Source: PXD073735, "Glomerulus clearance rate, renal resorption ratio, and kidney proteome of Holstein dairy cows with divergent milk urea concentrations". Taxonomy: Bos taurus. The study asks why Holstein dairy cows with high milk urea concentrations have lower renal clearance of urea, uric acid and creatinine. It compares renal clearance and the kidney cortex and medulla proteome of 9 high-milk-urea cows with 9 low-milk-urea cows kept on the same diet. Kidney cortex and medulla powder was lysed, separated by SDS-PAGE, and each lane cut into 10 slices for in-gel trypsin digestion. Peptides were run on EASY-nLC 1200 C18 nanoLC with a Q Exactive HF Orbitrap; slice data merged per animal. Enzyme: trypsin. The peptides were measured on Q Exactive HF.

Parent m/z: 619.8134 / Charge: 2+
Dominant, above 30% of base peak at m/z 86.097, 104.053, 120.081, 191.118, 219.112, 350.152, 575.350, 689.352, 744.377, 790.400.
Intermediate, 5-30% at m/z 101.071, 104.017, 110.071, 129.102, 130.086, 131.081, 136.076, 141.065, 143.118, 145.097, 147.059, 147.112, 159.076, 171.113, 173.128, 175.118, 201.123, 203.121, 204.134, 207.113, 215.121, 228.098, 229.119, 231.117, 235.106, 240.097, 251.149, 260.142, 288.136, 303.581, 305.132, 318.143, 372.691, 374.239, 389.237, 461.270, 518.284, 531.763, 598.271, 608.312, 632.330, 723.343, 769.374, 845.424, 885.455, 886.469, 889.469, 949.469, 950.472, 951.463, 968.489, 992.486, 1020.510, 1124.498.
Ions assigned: 147.11 (y1); 204.13 (y2); 374.24 (y4); 461.27 (y5); 632.33 (y7); 689.35 (y8); 790.40 (y9); 889.47 (y10); 1020.51 (y11); 219.11 (b2); 350.15 (b3); 129.10 (y1-H2O); 130.09 (y1-NH3); 191.12 (a2); 143.12 (internal GI-CO); 171.11 (internal GI); 173.13 (internal VT-CO); 201.12 (internal VT); 203.12 (internal MV-CO); 231.12 (internal MV); 86.10 (immonium L/I); 104.05 (immonium M); 120.08 (immonium F)
Candidate: AFMVTGGNSGIGK (confident, 99%)
Calculated monoisotopic mass: 1237.6125 Da; Intensity explained: 55%; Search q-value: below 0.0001; Observed mass: 1237.612 Da
Likely also present: GTSFTPEELEK (2+, m/z 619.30): 159.08 (b2); 389.24 (y3); 518.28 (y4); 744.38 (y6); 845.42 (y7); 992.49 (y8)